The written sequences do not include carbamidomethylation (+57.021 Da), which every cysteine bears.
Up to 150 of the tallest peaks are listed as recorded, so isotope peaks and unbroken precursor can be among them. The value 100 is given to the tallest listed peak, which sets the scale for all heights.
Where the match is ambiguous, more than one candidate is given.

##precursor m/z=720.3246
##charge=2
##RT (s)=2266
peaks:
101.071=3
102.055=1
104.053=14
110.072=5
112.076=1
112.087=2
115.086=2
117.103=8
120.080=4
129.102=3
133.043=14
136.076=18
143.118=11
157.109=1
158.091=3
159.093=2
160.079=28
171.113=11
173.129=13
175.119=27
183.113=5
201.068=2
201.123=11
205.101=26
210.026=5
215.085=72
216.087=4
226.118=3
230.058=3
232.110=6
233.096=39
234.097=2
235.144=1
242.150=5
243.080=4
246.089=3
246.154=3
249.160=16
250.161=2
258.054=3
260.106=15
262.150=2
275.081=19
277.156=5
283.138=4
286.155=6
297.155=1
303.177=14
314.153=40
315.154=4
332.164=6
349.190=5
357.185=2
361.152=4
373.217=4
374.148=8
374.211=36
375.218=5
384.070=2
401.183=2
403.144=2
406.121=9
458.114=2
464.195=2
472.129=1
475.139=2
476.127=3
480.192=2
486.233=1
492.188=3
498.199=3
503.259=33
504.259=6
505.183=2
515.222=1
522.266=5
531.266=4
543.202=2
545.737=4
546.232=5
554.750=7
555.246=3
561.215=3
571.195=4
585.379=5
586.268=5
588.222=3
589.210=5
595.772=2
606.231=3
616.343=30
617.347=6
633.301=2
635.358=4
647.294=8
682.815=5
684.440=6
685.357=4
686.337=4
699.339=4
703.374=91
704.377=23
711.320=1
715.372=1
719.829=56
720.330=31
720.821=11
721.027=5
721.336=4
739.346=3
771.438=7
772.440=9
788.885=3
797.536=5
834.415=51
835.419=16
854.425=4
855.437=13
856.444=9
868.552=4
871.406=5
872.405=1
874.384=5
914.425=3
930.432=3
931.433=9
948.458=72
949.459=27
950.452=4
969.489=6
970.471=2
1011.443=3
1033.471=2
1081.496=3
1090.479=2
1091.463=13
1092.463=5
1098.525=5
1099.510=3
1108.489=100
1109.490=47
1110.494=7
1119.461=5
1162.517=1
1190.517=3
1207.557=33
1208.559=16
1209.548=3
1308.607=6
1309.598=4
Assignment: MTVCNMSIEAGAR 99%
Monoisotopic mass: 1438.6367 Da; Precursor error: -1.4 ppm; Measured neutral mass: 1438.635 Da; Order taken from the database: none
Marked peaks: 102.055 (immonium E), 104.053 (immonium M), 112.087 (immonium R-NH3), 133.043 (immonium C(cam)), 157.109 (y1-H2O), 158.091 (y1-NH3), 173.129 (internal-TV-CO), 175.119 (y1), 183.113 (internal-TV-H2O), 201.123 (internal-TV), 205.101 (a2), 215.085 (b2-H2O), 216.087 (b2-H2O isotope), 232.110 (internal-VC-CO), 233.096 (b2), 234.097 (b2 isotope), 246.089 (internal-NM), 246.154 (y2), 260.106 (internal-VC), 275.081 (internal-CN), 303.177 (y3), 314.153 (b3-H2O), 315.154 (b3-H2O isotope), 332.164 (b3), 357.185 (y4-NH3), 361.152 (internal-TVC), 374.148 (internal-VCN), 374.211 (y4), 375.218 (y4 isotope), 406.121 (internal-CNM), 486.233 (y5-NH3), 503.259 (y5), 504.259 (y5 isotope), 545.737 (y10-H2O 2+), 546.232 (y10-NH3 2+), 554.750 (y10 2+), 555.246 (y10 2+ isotope), 588.222 (b5-H2O), 589.210 (b5-NH3), 595.772 (y11-NH3 2+), 616.343 (y6), 617.347 (y6 isotope), 685.357 (y7-H2O), 703.374 (y7), 704.377 (y7 isotope), 711.320 (precursor-H2O 2+), 720.330 (precursor 2+), 834.415 (y8), 835.419 (y8 isotope), 931.433 (y9-NH3), 948.458 (y9), 949.459 (y9 isotope), 1090.479 (y10-H2O), 1091.463 (y10-NH3), 1092.463 (y10-NH3 isotope), 1108.489 (y10), 1109.490 (y10 isotope), 1110.494 (y10 2nd isotope), 1119.461 (b10-H2O), 1207.557 (y11), 1208.559 (y11 isotope), 1308.607 (y12)

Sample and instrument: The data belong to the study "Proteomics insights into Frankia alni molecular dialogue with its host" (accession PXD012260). The sample originates from Frankia alni ACN14a. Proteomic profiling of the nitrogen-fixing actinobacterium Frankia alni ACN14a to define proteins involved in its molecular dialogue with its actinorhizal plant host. Sample details: strain: ACN14a. Digestion was done with trypsin. MS instrument: Q Exactive.